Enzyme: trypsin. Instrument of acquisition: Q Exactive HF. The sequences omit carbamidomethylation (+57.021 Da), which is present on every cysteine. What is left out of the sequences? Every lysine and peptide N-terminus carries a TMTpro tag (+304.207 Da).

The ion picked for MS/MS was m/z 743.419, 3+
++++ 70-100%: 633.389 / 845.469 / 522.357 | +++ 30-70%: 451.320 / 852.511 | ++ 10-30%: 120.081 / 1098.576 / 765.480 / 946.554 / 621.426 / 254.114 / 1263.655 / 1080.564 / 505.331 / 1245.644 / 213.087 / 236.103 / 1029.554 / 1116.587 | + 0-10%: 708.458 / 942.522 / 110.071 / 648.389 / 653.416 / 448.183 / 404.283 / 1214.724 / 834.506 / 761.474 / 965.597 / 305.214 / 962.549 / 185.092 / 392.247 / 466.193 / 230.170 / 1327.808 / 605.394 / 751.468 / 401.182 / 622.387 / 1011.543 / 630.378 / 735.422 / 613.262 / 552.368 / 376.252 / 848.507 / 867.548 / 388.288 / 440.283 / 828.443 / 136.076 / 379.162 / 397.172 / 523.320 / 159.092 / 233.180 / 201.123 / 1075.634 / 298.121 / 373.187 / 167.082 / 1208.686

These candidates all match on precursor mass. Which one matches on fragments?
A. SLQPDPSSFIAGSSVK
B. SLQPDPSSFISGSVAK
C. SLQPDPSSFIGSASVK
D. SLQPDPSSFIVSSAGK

Choice B, SLQPDPSSFISGSVAK.

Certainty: confident, 99%
Labelled peaks:
| m/z | ion |
|---|---|
| 451.320 | y1 |
| 522.357 | y2 |
| 621.426 | y3 |
| 708.458 | y4 |
| 765.480 | y5 |
| 852.511 | y6 |
| 965.597 | y7 |
| 392.247 | b1 |
| 505.331 | b2 |
| 633.389 | b3 |
| 845.469 | b5 |
| 942.522 | b6 |
| 1029.554 | b7 |
| 1116.587 | b8 |
| 1263.655 | b9 |
| 834.506 | y6-H2O |
| 828.443 | b5-NH3 |
| 1011.543 | b7-H2O |
| 1098.576 | b8-H2O |
| 1245.644 | b9-H2O |
| 605.394 | a3 |
| 167.082 | internal PS-H2O |
| 185.092 | internal PS |
| 201.123 | internal IS |
| 213.087 | internal PD |
| 397.172 | internal PDPS |
| 120.081 | immonium F |
| 305.214 | tag ion |